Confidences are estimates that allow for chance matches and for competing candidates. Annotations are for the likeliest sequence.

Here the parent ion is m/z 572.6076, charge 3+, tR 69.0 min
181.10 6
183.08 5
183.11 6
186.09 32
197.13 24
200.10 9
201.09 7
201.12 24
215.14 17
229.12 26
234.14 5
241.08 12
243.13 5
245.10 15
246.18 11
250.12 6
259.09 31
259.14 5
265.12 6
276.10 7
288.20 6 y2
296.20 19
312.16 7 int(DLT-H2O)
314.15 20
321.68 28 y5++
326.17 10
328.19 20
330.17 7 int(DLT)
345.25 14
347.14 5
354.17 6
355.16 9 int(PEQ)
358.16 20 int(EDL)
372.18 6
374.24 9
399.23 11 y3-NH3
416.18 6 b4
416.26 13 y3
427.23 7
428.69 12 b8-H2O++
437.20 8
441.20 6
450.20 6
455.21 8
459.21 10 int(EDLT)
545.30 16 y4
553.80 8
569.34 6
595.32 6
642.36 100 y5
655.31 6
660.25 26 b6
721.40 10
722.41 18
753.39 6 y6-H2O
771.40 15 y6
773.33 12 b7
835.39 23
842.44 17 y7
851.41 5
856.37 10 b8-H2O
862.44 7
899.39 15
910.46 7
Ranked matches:
#1 DGKDEDLTAEPEQIR, almost certain
Mods: none | Formula: C70H114N20O30 | Theoretical neutral mass: 1714.8010 Da | Precursor error: -0.0 ppm | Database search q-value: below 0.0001 | Protein match: site-specific DNA-methyltransferase (adenine-specific) (CT1729, Q8KBQ5) | Species: Chlorobaculum tepidum | Neutral mass: 1714.801 Da | Order not fixed by the main ion series: D1-D4, E5-D6, I14-R15

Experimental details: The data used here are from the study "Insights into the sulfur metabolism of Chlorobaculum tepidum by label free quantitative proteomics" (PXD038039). Derived from Chlorobaculum tepidum TLS. Experimental condition: material: whole cell lysate; time: 20 hours post incubation. Digested with trypsin. The fragments were produced by HCD.